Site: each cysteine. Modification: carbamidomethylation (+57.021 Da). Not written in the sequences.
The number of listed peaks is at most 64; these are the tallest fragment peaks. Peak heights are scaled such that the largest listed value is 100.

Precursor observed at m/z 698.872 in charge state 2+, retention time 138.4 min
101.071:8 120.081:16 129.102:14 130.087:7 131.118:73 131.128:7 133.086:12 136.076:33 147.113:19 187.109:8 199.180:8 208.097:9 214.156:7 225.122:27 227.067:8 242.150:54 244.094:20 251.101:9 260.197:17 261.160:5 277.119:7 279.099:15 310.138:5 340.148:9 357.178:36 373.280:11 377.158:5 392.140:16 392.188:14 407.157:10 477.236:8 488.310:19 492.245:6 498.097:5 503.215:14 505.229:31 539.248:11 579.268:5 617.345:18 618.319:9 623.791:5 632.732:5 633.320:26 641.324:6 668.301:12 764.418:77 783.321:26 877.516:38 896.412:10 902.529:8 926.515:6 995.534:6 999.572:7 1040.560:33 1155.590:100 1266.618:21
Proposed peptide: LQDYIFEDILK
How sure: firm, 99%
Formula: C66H101N13O20
Matched intensity: 71%
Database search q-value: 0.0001
From protein: Aspartate--tRNA ligase, mitochondrial (MSD1, P15179)
Peak assignments:
- 101.071: Q immonium
- 120.081: F immonium
- 129.102: y1-H2O
- 130.087: y1-NH3
- 136.076: Y immonium
- 147.113: y1
- 214.156: a2
- 225.122: b2-NH3
- 242.150: b2
- 244.094: int(QD)
- 251.101: int(DY-CO)
- 260.197: y2
- 261.160: int(IF)
- 277.119: int(FE)
- 279.099: int(DY)
- 340.148: b3-NH3
- 357.178: b3
- 373.280: y3
- 407.157: int(QDY)
- 488.310: y4
- 503.215: b4-NH3
- 505.229: int(IFED)
- 539.248: int(DYIF)
- 617.345: y5
- 633.320: b5
- 764.418: y6
- 877.516: y7
- 1040.560: y8
- 1155.590: y9
- 1266.618: y10-NH3

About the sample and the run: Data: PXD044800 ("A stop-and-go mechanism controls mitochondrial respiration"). Sample organism: Saccharomyces cerevisiae. The study asks how assembly of respiratory complex IV and ATP synthase (complex V) is coordinated in yeast mitochondria, identifying the protein Mra1 as a brake on complex IV assembly. Mitochondria from wild-type and knockout yeast were analysed by complexome profiling (blue-native gel slices) and by differential label-free proteomics of triplicate mitochondrial preparations. Recorded for this sample: material: mitochondria. Protease used: trypsin. Data were collected on Orbitrap Exploris 480.